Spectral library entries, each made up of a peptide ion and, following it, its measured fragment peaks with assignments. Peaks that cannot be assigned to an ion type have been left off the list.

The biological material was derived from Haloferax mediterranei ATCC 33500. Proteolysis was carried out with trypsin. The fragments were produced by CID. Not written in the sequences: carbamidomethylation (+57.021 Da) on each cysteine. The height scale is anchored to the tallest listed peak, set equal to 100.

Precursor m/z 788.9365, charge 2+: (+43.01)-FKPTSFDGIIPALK
86.096; I=88 (immonium L/I)
129.102; I=100 (y1-H2O)
163.088; I=41 (a1)
260.194; I=20 (y2)
319.171; I=16 (b2)
428.284; I=40 (y4)
517.276; I=15 (b4)
604.311; I=23 (b5)
693.915; I=27 (y13++)
711.468; I=16 (y7)
780.424; I=18 (p-NH3++)
1149.599; I=16 (b10)
1258.700; I=47 (y12)
Assignment confidence: very likely